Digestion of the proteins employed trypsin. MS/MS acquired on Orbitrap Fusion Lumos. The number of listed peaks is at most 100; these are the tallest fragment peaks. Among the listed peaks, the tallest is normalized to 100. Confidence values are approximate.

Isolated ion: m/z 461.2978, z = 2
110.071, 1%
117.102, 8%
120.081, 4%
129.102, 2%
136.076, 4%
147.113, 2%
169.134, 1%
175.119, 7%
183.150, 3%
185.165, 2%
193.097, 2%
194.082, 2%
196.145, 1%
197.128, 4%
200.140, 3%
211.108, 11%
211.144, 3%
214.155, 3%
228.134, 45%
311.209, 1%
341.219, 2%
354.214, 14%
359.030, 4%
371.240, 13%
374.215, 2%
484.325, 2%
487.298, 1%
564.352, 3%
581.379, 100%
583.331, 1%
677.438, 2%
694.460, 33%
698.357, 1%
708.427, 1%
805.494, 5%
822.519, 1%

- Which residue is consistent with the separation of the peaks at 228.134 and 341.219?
  The spacing of 113.085 matches leucine or isoleucine (L/I), whose residue mass is 113.084.

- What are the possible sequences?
  1. VQIPIPVR (0.99)

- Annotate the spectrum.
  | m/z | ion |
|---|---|
| 581.379 | y5 |
| 228.134 | b2 |
| 694.460 | y6 |
| 354.214 | y3-NH3 |
| 371.240 | y3 |
| 211.108 | b2-NH3 |
| 175.119 | y1 |
| 805.494 | y7-NH3 |
| 197.128 | int. PV |
| 200.140 | a2 |
| 183.150 | int. IP-CO |
| 211.144 | int. IP |
| 564.352 | y5-NH3 |
| 341.219 | b3 |
| 484.325 | y4 |
| 677.438 | y6-NH3 |
| 169.134 | int. PV-CO |
| 822.519 | y7 |

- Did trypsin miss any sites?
  None present.

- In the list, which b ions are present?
  b2 and b3.